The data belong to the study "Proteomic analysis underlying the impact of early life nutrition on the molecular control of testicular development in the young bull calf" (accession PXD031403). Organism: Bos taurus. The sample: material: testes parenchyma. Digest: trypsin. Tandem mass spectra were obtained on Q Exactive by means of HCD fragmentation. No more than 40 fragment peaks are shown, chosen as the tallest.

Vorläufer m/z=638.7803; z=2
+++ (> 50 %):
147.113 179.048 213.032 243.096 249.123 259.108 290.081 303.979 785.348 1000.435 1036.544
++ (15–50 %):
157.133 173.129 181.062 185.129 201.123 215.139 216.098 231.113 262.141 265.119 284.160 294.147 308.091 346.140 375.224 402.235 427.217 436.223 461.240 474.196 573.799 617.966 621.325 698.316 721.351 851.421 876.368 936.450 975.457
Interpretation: EFSQSFDAAM(ox)K (prob. 99%)
Modifications: oxidation on M10 | Precursor mass error: +1.5 ppm | Cleavages seen: 6 of 10 | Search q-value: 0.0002 | Protein's organism: Bos taurus | Order taken from the database: E1-F2, S3-Q4, F6-D7
Ion assignments:
y1	147.113
a2	249.123
b2-H2O	259.108
y2	294.147
b3-H2O	346.140
y4	436.223
b4-H2O	474.196
y6	698.316
y7-CH4SO	721.351
y7	785.348
y9	1000.435